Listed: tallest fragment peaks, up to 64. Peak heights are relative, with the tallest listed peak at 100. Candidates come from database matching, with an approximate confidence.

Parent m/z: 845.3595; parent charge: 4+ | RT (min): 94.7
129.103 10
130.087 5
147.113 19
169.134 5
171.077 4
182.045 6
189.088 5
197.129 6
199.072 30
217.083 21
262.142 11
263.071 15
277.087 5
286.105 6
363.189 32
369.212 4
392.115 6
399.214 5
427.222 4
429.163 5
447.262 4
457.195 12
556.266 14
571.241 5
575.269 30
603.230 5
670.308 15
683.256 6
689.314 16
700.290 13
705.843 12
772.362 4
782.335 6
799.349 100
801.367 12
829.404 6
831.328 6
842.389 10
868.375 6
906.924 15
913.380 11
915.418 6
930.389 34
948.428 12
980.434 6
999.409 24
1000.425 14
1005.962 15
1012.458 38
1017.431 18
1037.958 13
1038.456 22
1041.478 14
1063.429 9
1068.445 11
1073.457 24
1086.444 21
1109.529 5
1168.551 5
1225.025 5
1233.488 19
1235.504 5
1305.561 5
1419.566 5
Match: VPTEENEMSSEADM(ox)EC(cam)LNQRPPENPDTDK
Estimated confidence: probable, 90%
Close rivals: PVTEENEMSSEADM(ox)EC(cam)LNQRPPENPDTDK - outside chance, 10%
The peaks leave doubt about the order of one residue pair.
Modified residues: oxidation on M14 and carbamidomethylation on C16 | Calculated mass: 3377.3970 Da | Matched intensity: 78% | Cleavages seen: 21 of 28 | Protein match: Heat shock protein 105 kDa (HSPH1, Q92598) | Protein positions: 501-529
Assignments, assuming the first: 129.10 = y1-H2O, 130.09 = y1-NH3, 147.11 = y1, 169.13 = a2, 189.09 = int SE-CO, 197.13 = b2, 199.07 = int SE-H2O, 217.08 = int SE, 262.14 = y2, 263.07 = int DM(ox), 277.09 = int M(ox)E, 363.19 = y3, 392.12 = int DM(ox)E, 399.21 = int NQR, 427.22 = b4, 429.16 = int PDTD, 457.20 = int PTEE, 556.27 = b5, 571.24 = int PTEEN, 575.27 = y5, 670.31 = b6, 689.31 = y6, 705.84 = y12++, 782.34 = b7-NH3, 799.35 = b7, 842.39 = y14++, 906.92 = y15++, 915.42 = y8, 930.39 = b8, 980.43 = y16++, 999.41 = b9-H2O, 1012.46 = y9, 1017.43 = b9, 1037.96 = y17++, 1038.46 = y17++ isotope, 1073.46 = y18++, 1086.44 = b10-H2O, 1168.55 = y10, 1225.03 = y21++, 1233.49 = b11, 1419.57 = b13

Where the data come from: Organism of origin: Homo sapiens. Recorded for this sample: strain: HEK293T; material: cells; method: Q Exactive, data-dependent MS/MS. Digestion protease: trypsin. The fragments were produced by HCD.